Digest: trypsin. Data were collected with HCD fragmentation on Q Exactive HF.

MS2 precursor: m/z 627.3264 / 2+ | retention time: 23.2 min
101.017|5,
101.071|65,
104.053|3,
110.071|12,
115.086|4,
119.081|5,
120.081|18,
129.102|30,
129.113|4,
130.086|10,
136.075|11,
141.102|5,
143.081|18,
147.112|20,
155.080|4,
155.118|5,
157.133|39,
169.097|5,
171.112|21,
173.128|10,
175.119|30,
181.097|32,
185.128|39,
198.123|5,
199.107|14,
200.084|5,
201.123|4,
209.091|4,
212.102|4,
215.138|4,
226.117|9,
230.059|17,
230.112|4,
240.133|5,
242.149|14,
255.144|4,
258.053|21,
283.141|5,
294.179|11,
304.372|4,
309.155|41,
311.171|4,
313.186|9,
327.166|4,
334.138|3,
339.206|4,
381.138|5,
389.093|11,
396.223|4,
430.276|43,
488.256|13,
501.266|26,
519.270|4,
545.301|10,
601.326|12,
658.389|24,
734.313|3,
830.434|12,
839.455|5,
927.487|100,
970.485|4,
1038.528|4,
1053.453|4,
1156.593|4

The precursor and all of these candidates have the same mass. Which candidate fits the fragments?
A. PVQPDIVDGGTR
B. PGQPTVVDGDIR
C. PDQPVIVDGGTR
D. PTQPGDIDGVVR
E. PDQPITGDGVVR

The answer is D. The matched b and y ions number 2 for A, 4 for B, 2 for C, 9 for D and 4 for E.

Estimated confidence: confident, 99%
Ions assigned: y9 at 927.487 | Q immonium at 101.071 | y4 at 430.276 | b3-H2O at 309.155 | b2-H2O at 181.097 | y1 at 175.119 | y6 at 658.389 | a2 at 171.112 | b2 at 199.107 | y8 at 830.434 | y5 at 545.301 | int QPG at 283.141 | y10-H2O++ at 519.270 | y10-NH3 at 1038.528 | y11 at 1156.593 | b3 at 327.166 | R immonium at 129.113